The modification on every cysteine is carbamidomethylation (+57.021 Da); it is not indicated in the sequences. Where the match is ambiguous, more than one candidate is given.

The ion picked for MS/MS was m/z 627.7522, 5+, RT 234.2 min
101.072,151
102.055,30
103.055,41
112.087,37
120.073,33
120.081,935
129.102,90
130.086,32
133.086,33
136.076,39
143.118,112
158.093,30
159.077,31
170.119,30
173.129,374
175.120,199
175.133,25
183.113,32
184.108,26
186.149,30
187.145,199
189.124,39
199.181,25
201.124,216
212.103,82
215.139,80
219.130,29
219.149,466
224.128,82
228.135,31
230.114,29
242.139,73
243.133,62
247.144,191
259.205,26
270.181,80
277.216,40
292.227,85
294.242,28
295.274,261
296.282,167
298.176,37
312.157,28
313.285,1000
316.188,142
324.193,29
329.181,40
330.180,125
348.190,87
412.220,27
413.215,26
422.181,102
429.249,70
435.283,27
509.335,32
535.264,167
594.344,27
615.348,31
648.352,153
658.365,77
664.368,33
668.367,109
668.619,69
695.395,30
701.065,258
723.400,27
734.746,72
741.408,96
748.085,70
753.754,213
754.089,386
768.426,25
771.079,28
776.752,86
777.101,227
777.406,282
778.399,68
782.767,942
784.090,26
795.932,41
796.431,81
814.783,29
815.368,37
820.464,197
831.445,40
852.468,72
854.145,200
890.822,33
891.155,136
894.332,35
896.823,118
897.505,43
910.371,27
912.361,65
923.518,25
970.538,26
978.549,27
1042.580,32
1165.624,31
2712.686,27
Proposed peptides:
1) FVTVQTISGTGALRIGASFLQRFFKFSR | 90%
Mods: none
Chemical formula: C146H228N40O37
Calculated monoisotopic mass: 3133.7189 Da
Matched intensity: 46%
Bond coverage: 13 of 27
Organism: Homo sapiens
Labelled peaks: 101.072: imm. Q, 112.087: imm. R-NH3, 120.081: imm. F, 158.093: y1-NH3, 175.120: y1, 212.103: internal TGA-H2O, 219.149: a2, 230.114: internal TGA, 247.144: b2, 329.181: internal TVQ, 330.180: b3-H2O, 348.190: b3, 429.249: b4-H2O, 658.365: b6-H2O, 701.065: y18+++, 723.400: y11-NH3++, 734.746: y19+++, 753.754: y20+++, 754.089: y20+++ isotope, 782.767: y21+++, 795.932: y13++, 820.464: y22+++, 831.445: y6, 852.468: y14++, 854.145: y23+++, 896.823: y24+++, 970.538: y7-NH3, 978.549: y16-NH3++, 1042.580: y18-NH3++

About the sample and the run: The sample was prepared from Homo sapiens. enzyme=trypsin. Fragmentation by HCD.